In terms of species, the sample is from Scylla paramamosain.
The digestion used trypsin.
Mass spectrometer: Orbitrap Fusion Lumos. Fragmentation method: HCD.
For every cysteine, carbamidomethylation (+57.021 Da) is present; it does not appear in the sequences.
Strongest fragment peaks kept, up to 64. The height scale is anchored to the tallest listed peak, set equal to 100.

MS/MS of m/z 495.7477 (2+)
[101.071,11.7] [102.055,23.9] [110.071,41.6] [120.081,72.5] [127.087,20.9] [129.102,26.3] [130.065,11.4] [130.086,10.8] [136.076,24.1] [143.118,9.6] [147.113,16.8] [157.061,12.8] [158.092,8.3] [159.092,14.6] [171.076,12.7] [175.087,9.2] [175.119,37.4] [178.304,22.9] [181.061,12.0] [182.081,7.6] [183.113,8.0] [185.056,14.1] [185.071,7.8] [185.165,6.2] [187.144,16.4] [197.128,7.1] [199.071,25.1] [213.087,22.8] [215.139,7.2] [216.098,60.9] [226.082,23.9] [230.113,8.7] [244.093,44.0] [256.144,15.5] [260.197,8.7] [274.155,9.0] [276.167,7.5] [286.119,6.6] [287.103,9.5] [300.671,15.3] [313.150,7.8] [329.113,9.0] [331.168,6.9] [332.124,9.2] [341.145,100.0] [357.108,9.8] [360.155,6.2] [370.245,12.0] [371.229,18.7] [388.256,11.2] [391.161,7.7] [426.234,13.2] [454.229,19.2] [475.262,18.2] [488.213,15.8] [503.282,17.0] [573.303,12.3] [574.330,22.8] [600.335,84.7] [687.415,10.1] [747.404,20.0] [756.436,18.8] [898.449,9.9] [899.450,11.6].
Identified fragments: 147.113 -> y1+, 260.197 -> y2+, 388.256 -> y3+, 503.282 -> y4+, 600.335 -> y5+, 300.671 -> y5++, 747.404 -> y6+, 244.093 -> b2+, 391.161 -> b3+, 488.213 -> b4+, 129.102 -> y1-H2O+, 130.086 -> y1-NH3+, 370.245 -> y3-H2O+, 371.229 -> y3-NH3+, 226.082 -> b2-H2O+, 216.098 -> a2+, 341.145 -> int PDQ, 360.155 -> int FPD, 454.229 -> int PDQI, 101.071 -> immonium Q, 102.055 -> immonium E, 120.081 -> immonium F
Proposed sequence: NEFPDQIK
Confidence in the match: almost certain
Modifications: none
Mass error: -1.0 ppm
Share of listed intensity explained: 52%
Bond coverage: 6 of 7
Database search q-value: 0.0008
From protein: Ras-related protein Rab-7a (O3P69_004195, A0AAW0UFJ4)
Observed mass: 989.481 Da
Termini: one end was not made by the enzyme
Order taken from the database: N1-E2